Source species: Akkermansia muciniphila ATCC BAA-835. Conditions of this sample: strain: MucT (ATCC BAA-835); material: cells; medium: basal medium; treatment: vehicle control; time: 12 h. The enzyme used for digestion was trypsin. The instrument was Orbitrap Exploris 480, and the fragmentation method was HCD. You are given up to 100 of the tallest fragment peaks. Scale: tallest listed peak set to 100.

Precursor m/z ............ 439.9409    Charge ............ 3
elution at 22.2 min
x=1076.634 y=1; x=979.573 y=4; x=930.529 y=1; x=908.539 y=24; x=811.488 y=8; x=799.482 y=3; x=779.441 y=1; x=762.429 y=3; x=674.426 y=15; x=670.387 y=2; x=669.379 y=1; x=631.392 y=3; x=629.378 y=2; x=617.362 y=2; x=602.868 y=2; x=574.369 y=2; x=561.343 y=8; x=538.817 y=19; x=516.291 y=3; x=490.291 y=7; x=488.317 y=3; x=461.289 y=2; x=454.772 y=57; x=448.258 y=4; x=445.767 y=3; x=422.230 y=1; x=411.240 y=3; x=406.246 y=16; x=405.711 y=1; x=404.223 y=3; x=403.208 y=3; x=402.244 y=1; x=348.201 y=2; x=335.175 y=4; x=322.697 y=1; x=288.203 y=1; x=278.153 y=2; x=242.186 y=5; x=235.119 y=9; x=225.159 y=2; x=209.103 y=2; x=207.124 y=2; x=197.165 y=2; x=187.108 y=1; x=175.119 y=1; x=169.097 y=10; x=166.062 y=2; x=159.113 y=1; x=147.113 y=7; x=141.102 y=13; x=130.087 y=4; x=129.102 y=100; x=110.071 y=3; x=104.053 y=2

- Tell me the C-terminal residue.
  Lysine, symbol K.

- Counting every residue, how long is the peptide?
  12 residues long.

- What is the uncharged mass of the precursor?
  1316.801 Da; that is (m/z − 1.00728) times 3.

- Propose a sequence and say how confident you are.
  LKPAPHLLLGMK
Match confidence: secure, 99%

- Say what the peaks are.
  104.053: immonium M | 110.071: immonium H | 129.102: y1-H2O | 130.087: y1-NH3 | 141.102: internal PA-CO | 147.113: y1 | 169.097: internal PA | 207.124: internal PH-CO | 225.159: b2-NH3 | 235.119: internal PH | 242.186: b2 | 278.153: y2 | 322.697: b6++ | 335.175: y3 | 348.201: internal PHL | 402.244: y11+++ | 403.208: internal PAPH | 406.246: y7++ | 448.258: y4 | 454.772: y8++ | 461.289: internal PHLL | 490.291: y9++ | 516.291: internal PAPHL | 538.817: y10++ | 561.343: y5 | 574.369: internal PHLLL | 602.868: y11++ | 629.378: internal PAPHLL | 631.392: internal PHLLLG | 674.426: y6 | 811.488: y7 | 908.539: y8 | 979.573: y9 | 1076.634: y10